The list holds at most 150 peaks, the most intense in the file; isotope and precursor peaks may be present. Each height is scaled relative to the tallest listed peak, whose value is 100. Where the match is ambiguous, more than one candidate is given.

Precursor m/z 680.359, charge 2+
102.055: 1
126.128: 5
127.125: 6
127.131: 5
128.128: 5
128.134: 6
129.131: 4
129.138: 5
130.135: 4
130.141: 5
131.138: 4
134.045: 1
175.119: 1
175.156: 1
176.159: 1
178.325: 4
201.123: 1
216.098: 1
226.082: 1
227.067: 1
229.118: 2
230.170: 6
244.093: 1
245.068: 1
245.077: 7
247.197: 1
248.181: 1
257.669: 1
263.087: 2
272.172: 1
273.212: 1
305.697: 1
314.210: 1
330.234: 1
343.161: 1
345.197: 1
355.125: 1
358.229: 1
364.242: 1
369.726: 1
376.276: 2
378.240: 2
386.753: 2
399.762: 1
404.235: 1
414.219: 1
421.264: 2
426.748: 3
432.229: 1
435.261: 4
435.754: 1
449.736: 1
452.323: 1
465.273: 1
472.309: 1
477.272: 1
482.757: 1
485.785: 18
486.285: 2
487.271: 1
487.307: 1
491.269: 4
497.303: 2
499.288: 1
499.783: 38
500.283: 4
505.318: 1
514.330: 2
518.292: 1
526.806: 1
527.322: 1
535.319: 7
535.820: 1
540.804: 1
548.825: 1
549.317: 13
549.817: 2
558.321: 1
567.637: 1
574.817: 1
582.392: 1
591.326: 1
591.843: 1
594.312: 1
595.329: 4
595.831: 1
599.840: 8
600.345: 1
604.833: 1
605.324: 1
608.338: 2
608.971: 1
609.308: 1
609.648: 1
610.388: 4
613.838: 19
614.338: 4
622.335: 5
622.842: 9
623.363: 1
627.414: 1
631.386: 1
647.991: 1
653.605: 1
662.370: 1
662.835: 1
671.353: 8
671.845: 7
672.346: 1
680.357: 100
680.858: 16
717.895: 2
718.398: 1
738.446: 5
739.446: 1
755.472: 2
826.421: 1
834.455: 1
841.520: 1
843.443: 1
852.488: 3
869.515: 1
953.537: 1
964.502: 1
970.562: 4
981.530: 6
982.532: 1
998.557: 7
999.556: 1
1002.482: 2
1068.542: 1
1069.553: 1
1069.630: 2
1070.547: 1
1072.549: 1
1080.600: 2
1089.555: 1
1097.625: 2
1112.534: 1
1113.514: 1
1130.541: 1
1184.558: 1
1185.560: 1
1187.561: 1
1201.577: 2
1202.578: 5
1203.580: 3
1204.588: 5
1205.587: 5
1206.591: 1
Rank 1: [TMT6plex]-QRLQNEVED (almost certain, 99%)
Formula: C53[13C]4H95N16[15N]O21 | Calculated mass: 1358.6993 Da | Explained intensity: 71% | Cleavages seen: 8 of 8 | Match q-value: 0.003 | Measured neutral mass: 1358.703 Da
Fragment annotation: 680.357 is prec^2; 499.783 is b6^2; 613.838 is b8^2; 680.858 is prec^2 iso1; 549.317 is b7^2; 671.353 is prec-H2O^2; 245.077 is y2-H2O; 998.557 is b6; 671.845 is prec-NH3^2; 981.530 is b6-NH3; 230.170 is tag ion; 127.125 is tag reporter; 128.134 is tag reporter; 129.138 is tag reporter; 127.131 is tag reporter; 130.141 is tag reporter; 126.128 is tag reporter; 128.128 is tag reporter; 738.446 is b4-NH3; 129.131 is tag reporter; 435.261 is b5^2; 614.338 is b8^2 iso1; 130.135 is tag reporter; 500.283 is b6^2 iso1; 131.138 is tag reporter; 610.388 is b3-NH3; 970.562 is a6; 491.269 is b6-NH3^2; 426.748 is b5-NH3^2; 852.488 is b5-NH3; 229.118 is internal EV; 1097.625 is b7; 378.240 is b4^2; 497.303 is b2-NH3; 1002.482 is y8; 755.472 is b4; 549.817 is b7^2 iso1; 1080.600 is b7-NH3; 1069.630 is a7; 514.330 is b2; 263.087 is y2; 358.229 is b1; 869.515 is b5; 102.055 is imm(E); 627.414 is b3; 982.532 is b6-NH3 iso1; 201.123 is internal EV-CO; 134.045 is y1; 226.082 is internal NE-H2O; 244.093 is internal NE; 999.556 is b6 iso1; 540.804 is b7-NH3^2; 605.324 is b8-NH3^2; 672.346 is prec-NH3^2 iso1; 369.726 is b4-NH3^2; 216.098 is internal NE-CO; 343.161 is internal NEV; 739.446 is b4-NH3 iso1; 330.234 is a1; 604.833 is b8-H2O^2; 841.520 is a5

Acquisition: The specimen is from Mus musculus. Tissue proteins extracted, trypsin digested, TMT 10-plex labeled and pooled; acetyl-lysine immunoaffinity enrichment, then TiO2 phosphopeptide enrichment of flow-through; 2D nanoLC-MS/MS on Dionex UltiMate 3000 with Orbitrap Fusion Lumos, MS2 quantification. Experimental condition: strain: C57BL/6J; material: quadriceps muscle; extract: TiO2 phosphopeptide enrichment (acetyl-lysine flow-through); sex: male; mixed groups: young, aged, aged + Corylin, pooled reference. Cleavage enzyme: trypsin. Data acquired on Orbitrap Fusion Lumos.